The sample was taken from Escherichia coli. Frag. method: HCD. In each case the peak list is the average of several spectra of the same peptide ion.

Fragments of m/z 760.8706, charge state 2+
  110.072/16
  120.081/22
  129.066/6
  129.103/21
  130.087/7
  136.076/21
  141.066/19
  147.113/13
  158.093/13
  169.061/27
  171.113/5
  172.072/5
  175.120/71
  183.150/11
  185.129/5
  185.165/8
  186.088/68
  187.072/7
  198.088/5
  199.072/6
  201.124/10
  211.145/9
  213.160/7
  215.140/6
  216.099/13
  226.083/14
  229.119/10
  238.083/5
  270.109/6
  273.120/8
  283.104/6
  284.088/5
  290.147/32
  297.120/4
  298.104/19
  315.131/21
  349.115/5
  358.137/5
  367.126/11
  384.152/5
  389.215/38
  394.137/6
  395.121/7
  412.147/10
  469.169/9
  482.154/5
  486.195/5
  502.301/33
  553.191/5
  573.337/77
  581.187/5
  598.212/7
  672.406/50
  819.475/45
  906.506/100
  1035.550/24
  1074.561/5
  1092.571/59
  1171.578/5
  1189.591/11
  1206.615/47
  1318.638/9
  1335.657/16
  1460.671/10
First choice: ANENGESFVALVDR
Match probability: 0.99
Modifications: none
Monoisotopic mass: 1519.7267 Da
Explained intensity: 76%
Backbone bonds with an ion: 12 of 13
Interpreted peaks: 175.120 (y1) | 290.147 (y2) | 389.215 (y3) | 502.301 (y4) | 573.337 (y5) | 672.406 (y6) | 819.475 (y7) | 906.506 (y8) | 1035.550 (y9) | 1092.571 (y10) | 1206.615 (y11) | 1335.657 (y12) | 186.088 (b2) | 315.131 (b3) | 486.195 (b5) | 273.120 (y2-NH3) | 1074.561 (y10-H2O) | 1189.591 (y11-NH3) | 1318.638 (y12-NH3) | 169.061 (b2-NH3) | 297.120 (b3-H2O) | 298.104 (b3-NH3) | 412.147 (b4-NH3) | 469.169 (b5-NH3) | 598.212 (b6-NH3) | 158.093 (a2) | 171.113 (int. VA) | 172.072 (int. NG) | 185.129 (int. AL) | 185.165 (int. LV-CO) | 187.072 (int. GE) | 213.160 (int. LV) | 358.137 (int. NEN) | 120.081 (immonium F)